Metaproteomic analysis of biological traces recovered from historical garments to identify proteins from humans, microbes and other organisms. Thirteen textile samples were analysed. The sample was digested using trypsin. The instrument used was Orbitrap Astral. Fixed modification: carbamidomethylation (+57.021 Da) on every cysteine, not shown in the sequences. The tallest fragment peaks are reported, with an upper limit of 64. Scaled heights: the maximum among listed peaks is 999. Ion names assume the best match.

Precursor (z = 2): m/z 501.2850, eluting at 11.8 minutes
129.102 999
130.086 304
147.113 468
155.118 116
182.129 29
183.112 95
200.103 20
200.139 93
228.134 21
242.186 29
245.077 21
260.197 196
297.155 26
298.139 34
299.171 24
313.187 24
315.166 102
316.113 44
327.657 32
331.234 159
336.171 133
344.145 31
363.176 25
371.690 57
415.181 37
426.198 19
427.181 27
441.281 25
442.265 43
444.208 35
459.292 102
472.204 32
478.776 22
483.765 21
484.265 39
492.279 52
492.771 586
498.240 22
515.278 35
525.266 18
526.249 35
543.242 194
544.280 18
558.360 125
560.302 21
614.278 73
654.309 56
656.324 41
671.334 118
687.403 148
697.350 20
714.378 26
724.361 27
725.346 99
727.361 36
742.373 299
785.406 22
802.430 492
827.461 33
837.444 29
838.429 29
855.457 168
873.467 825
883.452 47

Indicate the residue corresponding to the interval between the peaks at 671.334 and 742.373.
The distance between the peaks is 71.039, which fits the residue mass of alanine (A), 71.037.

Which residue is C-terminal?
K = lysine.

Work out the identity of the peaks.
129.102  y1-H2O
130.086  y1-NH3
147.113  y1
182.129  b2-H2O
183.112  b2-NH3
200.103  int(QA)
200.139  b2
228.134  int(VQ)
242.186  y2-H2O
245.077  int(DE)
260.197  y2
297.155  b3-H2O
298.139  b3-NH3
299.171  int(VQA)
313.187  int(QAL)
315.166  b3
316.113  int(ADE)
327.657  b6-NH3++
331.234  y3
336.171  b6++
344.145  int(DEV)
363.176  b7-NH3++
371.690  b7++
415.181  int(ADEV)
426.198  b4-H2O
427.181  b4-NH3
441.281  y4-H2O
442.265  y4-NH3
444.208  b4
459.292  y4
472.204  int(DEVQ)
492.279  prec-H2O++
492.771  prec-NH3++
525.266  b5-H2O
526.249  b5-NH3
558.360  y5
654.309  b6-NH3
671.334  b6
687.403  y6
714.378  a7
724.361  b7-H2O
725.346  b7-NH3
742.373  b7
785.406  y7-NH3
802.430  y7
827.461  a8
837.444  b8-H2O
838.429  b8-NH3
855.457  b8
873.467  y8

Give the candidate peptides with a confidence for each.
1. KADEVQALK | high

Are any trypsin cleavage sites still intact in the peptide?
Number missed: 1, directly after K1.